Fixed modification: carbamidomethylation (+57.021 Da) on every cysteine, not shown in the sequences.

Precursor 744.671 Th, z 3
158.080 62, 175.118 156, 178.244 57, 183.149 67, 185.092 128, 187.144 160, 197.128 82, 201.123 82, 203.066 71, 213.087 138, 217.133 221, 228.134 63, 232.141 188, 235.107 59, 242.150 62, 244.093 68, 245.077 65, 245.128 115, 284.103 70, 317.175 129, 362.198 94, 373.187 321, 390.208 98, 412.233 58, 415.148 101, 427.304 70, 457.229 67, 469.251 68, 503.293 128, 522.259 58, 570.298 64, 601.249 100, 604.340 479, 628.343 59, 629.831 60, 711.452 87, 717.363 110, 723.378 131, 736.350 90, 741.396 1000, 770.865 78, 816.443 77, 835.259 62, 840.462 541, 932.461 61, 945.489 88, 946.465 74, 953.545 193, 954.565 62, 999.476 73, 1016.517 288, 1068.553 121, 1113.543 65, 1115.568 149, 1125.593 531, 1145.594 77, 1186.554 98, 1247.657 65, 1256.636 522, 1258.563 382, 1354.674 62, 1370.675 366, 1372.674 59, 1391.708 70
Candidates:
  ETSDENWNMGDIVHTLTNR, probability 0.99
Formula: C92H142N28O35S
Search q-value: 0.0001
Protein match: 1,4-alpha-glucan branching enzyme (g.36444, A0A1B6GZP8)
Location: 443-461
Order not shown by the fragments: E1-W7, G10-D11, T17-N18
Annotated peaks: [(175.118, "y1"), (390.208, "y3"), (503.293, "y4"), (604.340, "y5"), (741.396, "y6"), (840.462, "y7"), (953.545, "y8"), (1125.593, "y10"), (1256.636, "y11"), (1370.675, "y12"), (373.187, "y3-NH3"), (723.378, "y6-H2O"), (362.198, "y6-H2O²⁺"), (213.087, "b2-H2O"), (415.148, "b4-H2O"), (203.066, "internal-SD"), (244.093, "internal-EN"), (245.077, "internal-DE")]

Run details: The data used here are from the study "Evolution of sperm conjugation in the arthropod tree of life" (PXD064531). The proteins were cleaved with trypsin. The mass spectrometer used for acquisition was Orbitrap Fusion Lumos.